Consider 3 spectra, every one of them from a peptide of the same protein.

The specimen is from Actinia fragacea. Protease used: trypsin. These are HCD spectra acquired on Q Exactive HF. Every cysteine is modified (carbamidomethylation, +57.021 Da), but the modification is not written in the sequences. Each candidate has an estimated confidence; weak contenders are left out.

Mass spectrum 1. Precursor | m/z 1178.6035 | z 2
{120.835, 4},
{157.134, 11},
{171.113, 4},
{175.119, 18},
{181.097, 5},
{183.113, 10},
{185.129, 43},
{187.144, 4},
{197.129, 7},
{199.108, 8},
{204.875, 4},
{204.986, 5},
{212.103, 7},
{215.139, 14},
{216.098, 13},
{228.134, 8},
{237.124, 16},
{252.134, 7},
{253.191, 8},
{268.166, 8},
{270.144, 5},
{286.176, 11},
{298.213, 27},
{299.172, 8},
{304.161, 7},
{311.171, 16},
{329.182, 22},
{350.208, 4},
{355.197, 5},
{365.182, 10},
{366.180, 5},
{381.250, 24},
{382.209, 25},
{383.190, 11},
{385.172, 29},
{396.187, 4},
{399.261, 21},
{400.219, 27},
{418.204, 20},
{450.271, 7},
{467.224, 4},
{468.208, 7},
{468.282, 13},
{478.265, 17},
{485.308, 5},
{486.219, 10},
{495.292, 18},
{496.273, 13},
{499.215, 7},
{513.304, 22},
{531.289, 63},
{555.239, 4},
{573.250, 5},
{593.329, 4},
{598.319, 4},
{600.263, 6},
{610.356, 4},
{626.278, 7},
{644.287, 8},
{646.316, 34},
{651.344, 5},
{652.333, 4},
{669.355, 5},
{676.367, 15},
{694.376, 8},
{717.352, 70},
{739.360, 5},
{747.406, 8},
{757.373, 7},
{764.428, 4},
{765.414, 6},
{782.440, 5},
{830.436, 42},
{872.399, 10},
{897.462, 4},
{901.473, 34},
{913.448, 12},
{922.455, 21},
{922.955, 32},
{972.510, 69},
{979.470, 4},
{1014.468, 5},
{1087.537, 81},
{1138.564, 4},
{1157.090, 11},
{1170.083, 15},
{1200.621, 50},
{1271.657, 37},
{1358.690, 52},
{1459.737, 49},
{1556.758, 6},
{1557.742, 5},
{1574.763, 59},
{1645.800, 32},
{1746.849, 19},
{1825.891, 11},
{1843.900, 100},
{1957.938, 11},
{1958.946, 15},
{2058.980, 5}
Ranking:
1. LAITNPTADTSAIDAAIADLNER, probability 0.99
Labelled peaks:
m/z 157.134: a2
m/z 171.113: PT-CO internal
m/z 175.119: y1
m/z 181.097: PT-H2O internal
m/z 185.129: b2
m/z 187.144: IT-CO internal
m/z 197.129: IT-H2O internal
m/z 199.108: PT internal
m/z 212.103: NP internal
m/z 215.139: IT internal
m/z 216.098: TN internal
m/z 228.134: LN internal
m/z 252.134: PTA-H2O internal
m/z 268.166: AIT-H2O internal
m/z 270.144: PTA internal
m/z 286.176: AIT internal
m/z 298.213: b3
m/z 304.161: y2
m/z 311.171: ITN-H2O internal
m/z 329.182: ITN internal
m/z 381.250: b4-H2O
m/z 385.172: PTAD internal
m/z 399.261: b4
m/z 400.219: AITN internal
m/z 418.204: y3
m/z 485.308: a5
m/z 486.219: PTADT internal
m/z 495.292: b5-H2O
m/z 496.273: b5-NH3
m/z 513.304: b5
m/z 531.289: y4
m/z 573.250: PTADTS internal
m/z 593.329: b6-NH3
m/z 610.356: b6
m/z 646.316: y5
m/z 694.376: b7-NH3
m/z 717.352: y6
m/z 764.428: b8-H2O
m/z 765.414: b8-NH3
m/z 782.440: b8
m/z 830.436: y7
m/z 897.462: b9
m/z 901.473: y8
m/z 913.448: y18-H2O^2+
m/z 922.455: y18^2+
m/z 922.955: y18^2+ iso1
m/z 972.510: y9
m/z 979.470: y19^2+
m/z 1087.537: y10
m/z 1138.564: b12-H2O
m/z 1170.083: precursor-NH3^2+
m/z 1200.621: y11
m/z 1271.657: y12
m/z 1358.690: y13
m/z 1459.737: y14
m/z 1556.758: y15-H2O
m/z 1557.742: y15-NH3
m/z 1574.763: y15
m/z 1645.800: y16
m/z 1746.849: y17
m/z 1843.900: y18
m/z 1957.938: y19
m/z 1958.946: y19 iso1
m/z 2058.980: y20

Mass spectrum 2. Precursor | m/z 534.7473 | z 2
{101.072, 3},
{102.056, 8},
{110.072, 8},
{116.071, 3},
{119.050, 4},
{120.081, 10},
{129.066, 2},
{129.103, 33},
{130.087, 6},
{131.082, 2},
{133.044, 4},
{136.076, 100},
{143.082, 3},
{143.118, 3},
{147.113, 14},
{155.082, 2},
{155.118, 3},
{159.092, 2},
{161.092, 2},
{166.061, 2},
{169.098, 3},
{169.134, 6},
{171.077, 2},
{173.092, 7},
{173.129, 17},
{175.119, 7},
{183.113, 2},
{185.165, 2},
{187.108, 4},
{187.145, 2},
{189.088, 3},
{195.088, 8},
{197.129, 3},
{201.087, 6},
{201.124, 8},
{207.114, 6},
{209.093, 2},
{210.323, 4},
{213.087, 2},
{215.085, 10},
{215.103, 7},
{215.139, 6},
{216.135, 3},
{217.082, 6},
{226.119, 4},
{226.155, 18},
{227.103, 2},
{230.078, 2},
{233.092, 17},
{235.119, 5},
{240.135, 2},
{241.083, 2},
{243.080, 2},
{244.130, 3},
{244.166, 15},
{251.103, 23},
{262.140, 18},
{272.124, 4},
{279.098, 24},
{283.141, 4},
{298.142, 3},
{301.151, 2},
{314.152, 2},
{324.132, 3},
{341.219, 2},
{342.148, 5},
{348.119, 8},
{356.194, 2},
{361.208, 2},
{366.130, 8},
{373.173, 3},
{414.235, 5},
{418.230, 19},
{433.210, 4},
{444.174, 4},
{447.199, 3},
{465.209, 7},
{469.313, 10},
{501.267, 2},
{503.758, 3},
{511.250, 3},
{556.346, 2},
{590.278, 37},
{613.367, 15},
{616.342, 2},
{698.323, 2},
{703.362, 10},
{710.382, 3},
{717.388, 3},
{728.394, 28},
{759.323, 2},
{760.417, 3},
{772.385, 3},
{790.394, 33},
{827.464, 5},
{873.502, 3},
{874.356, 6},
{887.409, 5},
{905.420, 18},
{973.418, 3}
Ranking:
1. YDSLGDGVDK, probability 0.99
Labelled peaks:
m/z 129.103: y1-H2O
m/z 130.087: y1-NH3
m/z 136.076: imm(Y)
m/z 147.113: y1
m/z 173.129: SL-CO internal
m/z 183.113: SL-H2O internal
m/z 187.108: VD-CO internal
m/z 201.124: SL internal
m/z 215.103: VD internal
m/z 230.078: GDG internal
m/z 244.130: y2-H2O
m/z 251.103: a2
m/z 262.140: y2
m/z 272.124: DGV internal
m/z 279.098: b2
m/z 348.119: b3-H2O
m/z 361.208: y3
m/z 366.130: b3
m/z 373.173: DSLG internal
m/z 418.230: y4
m/z 590.278: y6
m/z 703.362: y7
m/z 772.385: y8-H2O
m/z 790.394: y8
m/z 887.409: y9-H2O
m/z 905.420: y9

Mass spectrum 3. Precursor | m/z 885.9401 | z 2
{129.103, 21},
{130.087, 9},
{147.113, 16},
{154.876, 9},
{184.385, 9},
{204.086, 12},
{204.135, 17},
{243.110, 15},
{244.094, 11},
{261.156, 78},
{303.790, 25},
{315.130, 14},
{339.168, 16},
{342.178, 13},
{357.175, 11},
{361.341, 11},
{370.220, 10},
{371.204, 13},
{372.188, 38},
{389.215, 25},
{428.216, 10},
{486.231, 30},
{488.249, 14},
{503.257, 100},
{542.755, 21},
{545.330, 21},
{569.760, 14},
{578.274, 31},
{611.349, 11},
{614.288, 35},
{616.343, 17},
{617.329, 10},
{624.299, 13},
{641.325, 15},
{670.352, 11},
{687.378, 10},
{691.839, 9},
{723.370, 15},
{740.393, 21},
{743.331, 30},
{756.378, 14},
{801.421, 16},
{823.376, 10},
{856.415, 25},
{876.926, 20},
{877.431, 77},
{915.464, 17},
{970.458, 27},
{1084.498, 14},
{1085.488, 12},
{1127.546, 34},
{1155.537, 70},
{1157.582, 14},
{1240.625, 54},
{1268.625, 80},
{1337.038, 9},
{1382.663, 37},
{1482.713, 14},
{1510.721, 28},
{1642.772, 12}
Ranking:
1. AAAREDELNNAINQGGK, probability 0.99
Labelled peaks:
m/z 129.103: y1-H2O
m/z 130.087: y1-NH3
m/z 147.113: y1
m/z 204.135: y2
m/z 243.110: NQ internal
m/z 261.156: y3
m/z 339.168: ELN-H2O internal
m/z 342.178: LNN internal
m/z 357.175: ELN internal
m/z 370.220: b4
m/z 371.204: y4-H2O
m/z 372.188: y4-NH3
m/z 389.215: y4
m/z 486.231: y5-NH3
m/z 503.257: y5
m/z 542.755: b10^2+
m/z 569.760: b11-NH3^2+
m/z 578.274: b11^2+
m/z 614.288: b6
m/z 616.343: y6
m/z 670.352: y7-NH3
m/z 687.378: y7
m/z 691.839: b13^2+
m/z 743.331: b7
m/z 801.421: y8
m/z 856.415: b8
m/z 876.926: precursor-H2O^2+
m/z 877.431: precursor-NH3^2+
m/z 915.464: y9
m/z 970.458: b9
m/z 1084.498: b10
m/z 1127.546: a11
m/z 1155.537: b11
m/z 1157.582: y11
m/z 1240.625: a12
m/z 1268.625: b12
m/z 1382.663: b13
m/z 1510.721: b14

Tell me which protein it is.
Nesprin-1-like (LOC116308019, A0A6P8J3K3, Actinia tenebrosa).